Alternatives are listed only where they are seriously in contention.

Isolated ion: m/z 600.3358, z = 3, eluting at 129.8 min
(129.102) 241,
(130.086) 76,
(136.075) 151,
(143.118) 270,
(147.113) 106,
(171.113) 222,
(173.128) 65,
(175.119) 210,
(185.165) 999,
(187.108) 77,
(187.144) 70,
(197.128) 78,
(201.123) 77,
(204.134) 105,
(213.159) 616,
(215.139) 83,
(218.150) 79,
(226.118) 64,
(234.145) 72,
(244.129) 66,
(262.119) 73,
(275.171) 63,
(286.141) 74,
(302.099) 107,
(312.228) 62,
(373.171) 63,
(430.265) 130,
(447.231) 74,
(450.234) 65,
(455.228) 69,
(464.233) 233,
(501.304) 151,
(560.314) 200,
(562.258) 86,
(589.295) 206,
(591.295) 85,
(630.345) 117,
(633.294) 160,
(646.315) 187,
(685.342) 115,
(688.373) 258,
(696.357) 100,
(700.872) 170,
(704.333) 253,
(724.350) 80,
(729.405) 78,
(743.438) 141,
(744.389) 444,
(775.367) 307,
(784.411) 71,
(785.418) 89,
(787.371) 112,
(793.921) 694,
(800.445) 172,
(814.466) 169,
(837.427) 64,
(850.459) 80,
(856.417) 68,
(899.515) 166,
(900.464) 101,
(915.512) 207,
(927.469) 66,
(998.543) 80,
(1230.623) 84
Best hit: VIVSGIDK[+57.0215]ELVGNEAAK
Reliability: possible, 40%
Alternative assignments: VIVSGIDKE[+57.0215]LVGNEAAK - unlikely, 15%; VIVSGID[+57.0215]KELVGNEAAK - unlikely, 15%
Too few site-determining ions to place the modification firmly.
Peak identities, taking the likeliest candidate: 129.102 is y1-H2O; 130.086 is y1-NH3; 143.118 is int. GI-CO; 147.113 is y1; 171.113 is int. GI; 185.165 is a2; 187.108 is int. VS; 201.123 is y2-NH3; 213.159 is b2; 218.150 is y2; 226.118 is int. VSG-H2O; 244.129 is int. VSG; 286.141 is int. GID; 312.228 is b3; 373.171 is int. SGID; 589.295 is y6; 700.872 is y13++; 744.389 is y14++; 784.411 is y8-NH3; 793.921 is y15++; 850.459 is y16++; 998.543 is b9; 1230.623 is y11

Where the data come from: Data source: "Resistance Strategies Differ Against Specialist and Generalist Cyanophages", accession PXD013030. Digestion of the proteins employed trypsin. Recorded with HCD fragmentation (instrument: Q Exactive).